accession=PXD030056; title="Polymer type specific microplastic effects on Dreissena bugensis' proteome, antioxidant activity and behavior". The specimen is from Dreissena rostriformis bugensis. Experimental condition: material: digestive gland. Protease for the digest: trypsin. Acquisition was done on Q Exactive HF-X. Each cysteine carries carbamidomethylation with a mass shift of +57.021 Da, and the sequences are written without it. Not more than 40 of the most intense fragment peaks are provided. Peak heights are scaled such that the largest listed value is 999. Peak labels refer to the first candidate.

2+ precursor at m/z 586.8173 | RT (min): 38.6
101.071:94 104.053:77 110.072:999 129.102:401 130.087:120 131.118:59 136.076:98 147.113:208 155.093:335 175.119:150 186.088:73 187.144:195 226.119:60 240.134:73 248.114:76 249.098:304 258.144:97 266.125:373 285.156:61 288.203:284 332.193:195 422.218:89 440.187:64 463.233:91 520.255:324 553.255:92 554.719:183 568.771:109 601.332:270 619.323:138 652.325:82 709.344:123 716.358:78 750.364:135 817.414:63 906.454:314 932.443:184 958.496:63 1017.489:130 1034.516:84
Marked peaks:
288.203  y2
601.332  y5
187.144  a2
175.119  y1
652.325  b6-NH3
716.358  y6
958.496  y8
Sequence: TLNKDPTDIR - 0.99
PTMs: none
Chemical formula: C49H85N15O18
Precursor mass error: +0.3 ppm
Bond coverage: 5 of 9
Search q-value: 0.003
Protein match: FAD-binding PCMH-type domain-containing protein (DPMN_053546, A0A9D4CMA9)
Location: 949-958
Observed mass: 1171.620 Da
Residues the ladder does not order: T1-L2, N3-K4, P6-D8